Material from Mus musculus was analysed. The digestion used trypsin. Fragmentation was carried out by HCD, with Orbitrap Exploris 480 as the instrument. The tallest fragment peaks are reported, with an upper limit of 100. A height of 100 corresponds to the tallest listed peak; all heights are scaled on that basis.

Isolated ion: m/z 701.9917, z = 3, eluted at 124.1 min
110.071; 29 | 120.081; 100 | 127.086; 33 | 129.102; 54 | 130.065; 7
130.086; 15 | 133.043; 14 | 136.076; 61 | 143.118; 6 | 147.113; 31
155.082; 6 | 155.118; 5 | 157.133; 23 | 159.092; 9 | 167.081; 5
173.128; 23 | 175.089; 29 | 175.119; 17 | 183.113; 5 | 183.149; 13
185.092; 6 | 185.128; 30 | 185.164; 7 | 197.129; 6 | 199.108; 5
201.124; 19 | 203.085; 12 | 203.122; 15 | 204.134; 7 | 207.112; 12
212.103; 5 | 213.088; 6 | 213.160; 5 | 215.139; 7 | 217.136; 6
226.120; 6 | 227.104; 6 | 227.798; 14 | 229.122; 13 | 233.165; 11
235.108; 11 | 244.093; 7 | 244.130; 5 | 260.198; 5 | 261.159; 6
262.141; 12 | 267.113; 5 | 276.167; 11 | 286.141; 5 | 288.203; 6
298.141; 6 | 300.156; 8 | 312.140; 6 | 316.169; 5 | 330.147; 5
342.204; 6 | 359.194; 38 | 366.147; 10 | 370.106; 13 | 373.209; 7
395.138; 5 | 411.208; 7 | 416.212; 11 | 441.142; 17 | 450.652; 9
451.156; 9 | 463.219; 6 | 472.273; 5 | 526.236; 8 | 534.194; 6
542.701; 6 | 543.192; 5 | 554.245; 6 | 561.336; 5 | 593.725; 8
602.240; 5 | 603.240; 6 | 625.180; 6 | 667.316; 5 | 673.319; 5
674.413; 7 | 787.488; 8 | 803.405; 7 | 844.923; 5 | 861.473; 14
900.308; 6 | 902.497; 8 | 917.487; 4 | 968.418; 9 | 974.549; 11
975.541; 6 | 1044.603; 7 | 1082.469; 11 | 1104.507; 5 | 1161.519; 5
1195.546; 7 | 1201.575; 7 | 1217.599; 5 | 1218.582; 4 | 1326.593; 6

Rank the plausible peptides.
AMYAIDLMLNWDNHPDGK
Estimated confidence: secure

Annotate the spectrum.
136.076 = imm Y; 129.102 = y1-H2O; 147.113 = y1; 175.089 = a2; 110.071 = imm H; 130.086 = y1-NH3; 203.085 = b2; 1082.469 = y9; 416.212 = y4; 366.147 = b3; 159.092 = imm W; 968.418 = y8; 300.156 = int(AID); 204.134 = y2; 1195.546 = y10; 463.219 = int(YAID); 1326.593 = y11; 342.204 = int(IDL); 667.316 = y6

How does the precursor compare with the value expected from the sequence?
Calc. m/z 701.9924, error -1.0 ppm.

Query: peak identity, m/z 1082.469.
Peak m/z 1082.469 -> y9: the last 9 residues (NWDNHPDGK), charge 1+.